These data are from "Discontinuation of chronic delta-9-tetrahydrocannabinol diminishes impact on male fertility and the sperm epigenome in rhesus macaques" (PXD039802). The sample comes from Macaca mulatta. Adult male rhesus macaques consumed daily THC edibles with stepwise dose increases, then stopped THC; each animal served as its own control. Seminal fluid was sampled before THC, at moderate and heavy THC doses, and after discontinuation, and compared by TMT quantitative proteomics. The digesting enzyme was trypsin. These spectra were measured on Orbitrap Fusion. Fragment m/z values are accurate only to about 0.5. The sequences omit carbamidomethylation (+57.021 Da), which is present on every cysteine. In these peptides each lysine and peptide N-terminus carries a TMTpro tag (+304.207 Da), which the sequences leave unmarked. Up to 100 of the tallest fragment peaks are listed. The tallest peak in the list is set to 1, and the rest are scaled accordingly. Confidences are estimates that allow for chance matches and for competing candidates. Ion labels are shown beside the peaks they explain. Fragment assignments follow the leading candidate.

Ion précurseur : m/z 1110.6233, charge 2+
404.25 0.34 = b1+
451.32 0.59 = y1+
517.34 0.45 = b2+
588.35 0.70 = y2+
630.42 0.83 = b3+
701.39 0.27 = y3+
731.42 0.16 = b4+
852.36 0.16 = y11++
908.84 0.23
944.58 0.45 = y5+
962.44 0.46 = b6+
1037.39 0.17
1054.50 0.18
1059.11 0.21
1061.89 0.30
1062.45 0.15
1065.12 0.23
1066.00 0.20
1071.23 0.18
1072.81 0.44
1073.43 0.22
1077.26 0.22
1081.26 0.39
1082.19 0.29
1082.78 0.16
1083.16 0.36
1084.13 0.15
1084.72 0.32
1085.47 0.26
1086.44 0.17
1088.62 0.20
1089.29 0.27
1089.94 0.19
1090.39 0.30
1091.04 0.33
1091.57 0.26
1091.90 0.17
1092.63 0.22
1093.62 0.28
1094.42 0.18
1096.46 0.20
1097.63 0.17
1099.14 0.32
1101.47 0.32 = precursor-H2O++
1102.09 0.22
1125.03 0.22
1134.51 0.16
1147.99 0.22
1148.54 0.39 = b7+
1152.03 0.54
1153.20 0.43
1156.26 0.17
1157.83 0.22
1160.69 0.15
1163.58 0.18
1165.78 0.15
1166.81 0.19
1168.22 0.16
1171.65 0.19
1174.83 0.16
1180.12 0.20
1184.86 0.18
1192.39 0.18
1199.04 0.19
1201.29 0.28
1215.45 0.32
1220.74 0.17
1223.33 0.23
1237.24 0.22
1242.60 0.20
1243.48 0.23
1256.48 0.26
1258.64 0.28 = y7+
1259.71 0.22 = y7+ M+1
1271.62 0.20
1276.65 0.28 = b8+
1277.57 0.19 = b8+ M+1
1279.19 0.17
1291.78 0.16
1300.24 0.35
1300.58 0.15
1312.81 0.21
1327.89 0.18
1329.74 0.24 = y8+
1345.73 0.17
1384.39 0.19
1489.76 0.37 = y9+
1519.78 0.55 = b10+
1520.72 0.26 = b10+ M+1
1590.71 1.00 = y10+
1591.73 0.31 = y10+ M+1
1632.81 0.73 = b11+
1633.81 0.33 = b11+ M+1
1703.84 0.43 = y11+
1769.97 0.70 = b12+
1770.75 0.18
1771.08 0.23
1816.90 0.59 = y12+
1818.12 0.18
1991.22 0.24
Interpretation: VLITCAWQNEIHK - very strong, 99%
Modifications: only the fixed ones
Elemental formula: C88[13C]14H164N22[15N]4O26S
Theoretical neutral mass: 2219.2382 Da
Mass error: -2.8 ppm
Neutral mass: 2219.232 Da
Order taken from the database: N9-E10